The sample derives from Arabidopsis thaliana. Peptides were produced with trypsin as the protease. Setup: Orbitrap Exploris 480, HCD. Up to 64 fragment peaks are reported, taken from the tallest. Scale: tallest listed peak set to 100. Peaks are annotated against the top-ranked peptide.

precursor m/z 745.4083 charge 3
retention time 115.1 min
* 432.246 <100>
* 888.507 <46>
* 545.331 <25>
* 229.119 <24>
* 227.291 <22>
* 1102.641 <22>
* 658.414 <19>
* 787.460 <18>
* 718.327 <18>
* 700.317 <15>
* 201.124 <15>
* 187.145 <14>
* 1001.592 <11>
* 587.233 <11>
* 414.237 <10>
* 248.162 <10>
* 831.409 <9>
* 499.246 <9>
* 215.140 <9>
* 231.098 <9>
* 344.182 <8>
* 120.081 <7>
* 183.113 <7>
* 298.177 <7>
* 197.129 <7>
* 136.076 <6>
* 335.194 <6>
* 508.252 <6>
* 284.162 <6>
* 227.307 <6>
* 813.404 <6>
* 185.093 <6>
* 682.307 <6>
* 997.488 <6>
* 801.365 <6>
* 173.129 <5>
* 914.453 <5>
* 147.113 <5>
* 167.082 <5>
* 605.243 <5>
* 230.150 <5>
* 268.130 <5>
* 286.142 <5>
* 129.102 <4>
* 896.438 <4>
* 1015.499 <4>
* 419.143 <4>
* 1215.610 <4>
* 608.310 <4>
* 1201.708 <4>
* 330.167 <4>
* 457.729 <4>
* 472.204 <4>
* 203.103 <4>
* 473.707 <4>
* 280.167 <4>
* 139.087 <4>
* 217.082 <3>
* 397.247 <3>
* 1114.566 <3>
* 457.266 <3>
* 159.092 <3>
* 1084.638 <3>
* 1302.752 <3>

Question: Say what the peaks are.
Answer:
y(1)-H2O: 129.102
y(1): 147.113
internal-PS-H2O: 167.082
internal-PS: 185.093
internal-LT-CO: 187.145
internal-LT-H2O: 197.129
a(2): 201.124
internal-TT: 203.103
internal-LT: 215.140
internal-DT: 217.082
b(2): 229.119
y(2)-H2O: 230.150
internal-TE: 231.098
y(2): 248.162
internal-PST-H2O: 268.130
internal-LPS-H2O: 280.167
internal-PST: 286.142
internal-LPS: 298.177
b(3): 330.167
y(3): 335.194
internal-LTE: 344.182
y(4)-H2O: 414.237
internal-DTDS: 419.143
y(4): 432.246
internal-LTEI: 457.266
y(5): 545.331
y(6): 658.414
b(7)-H2O: 700.317
b(7): 718.327
y(7): 787.460
b(8)-H2O: 813.404
b(8): 831.409
y(8): 888.507
b(9)-H2O: 914.453
y(9): 1001.592
b(10)-H2O: 1015.499
y(10)-H2O: 1084.638
y(10): 1102.641
b(11)-H2O: 1114.566
y(11): 1201.708
b(12)-H2O: 1215.610
y(12): 1302.752

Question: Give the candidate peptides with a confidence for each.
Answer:
- IDTDSSVLTTVTLTEILPSTK	almost certain, 99%